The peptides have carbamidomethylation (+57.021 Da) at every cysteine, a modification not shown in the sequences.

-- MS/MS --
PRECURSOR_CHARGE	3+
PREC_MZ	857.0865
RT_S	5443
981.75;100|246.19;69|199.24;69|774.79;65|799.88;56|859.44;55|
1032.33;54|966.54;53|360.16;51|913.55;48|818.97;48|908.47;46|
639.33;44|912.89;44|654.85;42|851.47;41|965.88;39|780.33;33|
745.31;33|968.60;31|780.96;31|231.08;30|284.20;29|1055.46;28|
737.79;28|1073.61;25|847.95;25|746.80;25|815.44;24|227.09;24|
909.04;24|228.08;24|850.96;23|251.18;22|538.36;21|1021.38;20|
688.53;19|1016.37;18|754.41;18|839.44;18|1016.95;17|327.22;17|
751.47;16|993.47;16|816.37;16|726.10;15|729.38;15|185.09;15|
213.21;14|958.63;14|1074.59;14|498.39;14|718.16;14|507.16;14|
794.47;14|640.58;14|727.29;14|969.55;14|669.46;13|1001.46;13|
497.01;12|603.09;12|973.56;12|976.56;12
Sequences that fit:
  DDEFTHLYTLIVRPDN[+0.9840]TYEVK - 0.90
Modifications: deamidation on N16 | Molecular formula: C116H173N27O39 | Matched intensity: 46% | Cleavages seen: 13 of 20 | Protein match: Calreticulin (Calr, P14211) | Location: 165-185 | Species: Mus musculus | Observed mass: 2568.238 Da
Peak identities: 246.19 -> y2+; 538.36 -> y4+; 639.33 -> y5+; 754.41 -> y6+; 966.54 -> y8+; 774.79 -> y13++; 912.89 -> y15++; 981.75 -> y16++; 654.85 -> y16+++; 1032.33 -> y17++; 818.97 -> y20+++; 231.08 -> b2+; 360.16 -> b3+; 507.16 -> b4+; 745.31 -> b6+; 1021.38 -> b8+; 850.96 -> b14++; 908.47 -> b15++; 965.88 -> b16++; 1016.37 -> b17++; 993.47 -> a8+

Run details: Organism: Mus musculus. Recorded for this sample: material: oncogene-expressing (E1A, HRas G12V) mouse embryonic fibroblasts; genotype: control shRNA (Renilla); medium: DMEM with 10% FBS. Digestion protease: trypsin. Spectra were recorded on Orbitrap Eclipse using HCD fragmentation. The fragment scans are low resolution (about ±0.5 m/z).